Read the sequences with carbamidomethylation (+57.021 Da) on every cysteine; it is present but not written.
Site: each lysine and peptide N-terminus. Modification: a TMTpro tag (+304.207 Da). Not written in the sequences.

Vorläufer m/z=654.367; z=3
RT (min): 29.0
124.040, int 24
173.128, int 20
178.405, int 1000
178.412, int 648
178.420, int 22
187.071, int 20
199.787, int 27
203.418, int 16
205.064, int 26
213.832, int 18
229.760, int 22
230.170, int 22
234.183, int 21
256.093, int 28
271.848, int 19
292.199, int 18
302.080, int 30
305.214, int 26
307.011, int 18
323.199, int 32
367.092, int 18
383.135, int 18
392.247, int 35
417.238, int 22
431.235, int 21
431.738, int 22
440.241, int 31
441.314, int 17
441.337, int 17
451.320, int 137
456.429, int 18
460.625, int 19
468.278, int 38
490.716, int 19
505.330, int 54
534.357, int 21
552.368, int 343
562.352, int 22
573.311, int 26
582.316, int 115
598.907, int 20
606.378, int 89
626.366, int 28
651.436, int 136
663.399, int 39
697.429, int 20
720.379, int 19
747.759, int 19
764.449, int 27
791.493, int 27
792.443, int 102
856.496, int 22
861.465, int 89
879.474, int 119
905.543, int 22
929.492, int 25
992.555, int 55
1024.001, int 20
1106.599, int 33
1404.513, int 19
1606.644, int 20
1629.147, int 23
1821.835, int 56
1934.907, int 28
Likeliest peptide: SLTGESLNGM(+15.99)VTK, probability 0.99
Modified residues: oxidation on M10
Formula: C71[13C]14H147N17[15N]4O28S
Intensity explained: 33%
Bond coverage: 11 of 12
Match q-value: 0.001
Source protein: Probable helicase with zinc finger domain (HELZ, P42694)
Protein positions: 118-130
Protein's organism: Homo sapiens
Measured neutral mass: 1960.079 Da
Order not fixed by the main ion series: G9-M10
Interpreted peaks:
124.040, int 24 = unknown
173.128, int 20 = unknown
178.405, int 1000 = unknown
178.412, int 648 = unknown
178.420, int 22 = unknown
187.071, int 20 = unknown
199.787, int 27 = unknown
203.418, int 16 = unknown
205.064, int 26 = unknown
213.832, int 18 = unknown
229.760, int 22 = unknown
230.170, int 22 = unknown
234.183, int 21 = unknown
256.093, int 28 = unknown
271.848, int 19 = unknown
292.199, int 18 = unknown
302.080, int 30 = unknown
305.214, int 26 = intact tag
307.011, int 18 = unknown
323.199, int 32 = unknown
367.092, int 18 = unknown
383.135, int 18 = unknown
392.247, int 35 = b_1
417.238, int 22 = unknown
431.235, int 21 = unknown
431.738, int 22 = unknown
440.241, int 31 = unknown
441.314, int 17 = unknown
441.337, int 17 = unknown
451.320, int 137 = y_1
456.429, int 18 = unknown
460.625, int 19 = unknown
468.278, int 38 = unknown
490.716, int 19 = unknown
505.330, int 54 = b_2
534.357, int 21 = y_2-H2O
552.368, int 343 = y_2
562.352, int 22 = unknown
573.311, int 26 = unknown
582.316, int 115 = unknown
598.907, int 20 = unknown
606.378, int 89 = b_3
626.366, int 28 = unknown
651.436, int 136 = y_3
663.399, int 39 = b_4
697.429, int 20 = unknown
720.379, int 19 = y_11-NH3++
747.759, int 19 = unknown
764.449, int 27 = a_5
791.493, int 27 = y_5-CH4SO
792.443, int 102 = b_5
856.496, int 22 = unknown
861.465, int 89 = b_6-H2O
879.474, int 119 = b_6
905.543, int 22 = y_6-CH4SO
929.492, int 25 = unknown
992.555, int 55 = b_7
1024.001, int 20 = unknown
1106.599, int 33 = b_8
1404.513, int 19 = unknown
1606.644, int 20 = unknown
1629.147, int 23 = unknown
1821.835, int 56 = unknown
1934.907, int 28 = unknown

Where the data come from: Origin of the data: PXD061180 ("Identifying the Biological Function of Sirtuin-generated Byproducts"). The sample was prepared from Homo sapiens. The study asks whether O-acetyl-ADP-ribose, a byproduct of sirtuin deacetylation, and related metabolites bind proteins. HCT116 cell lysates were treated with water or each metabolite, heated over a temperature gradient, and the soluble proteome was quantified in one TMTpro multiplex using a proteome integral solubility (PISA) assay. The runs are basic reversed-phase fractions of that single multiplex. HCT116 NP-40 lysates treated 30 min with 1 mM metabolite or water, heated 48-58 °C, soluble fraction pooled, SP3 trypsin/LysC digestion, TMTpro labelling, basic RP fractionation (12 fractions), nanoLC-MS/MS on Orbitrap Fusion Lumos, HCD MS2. Sample details: strain: HCT116; material: cell lysate; extract: soluble fraction after 48-58 °C heat gradient; multiplexed treatments: water control, O-acetyl-ADP-ribose, ADP-ribose, nicotinamide, NAD, AMP (1 mM each). Proteins were subjected to digestion with trypsin. Run on Orbitrap Fusion Lumos, fragmented with HCD.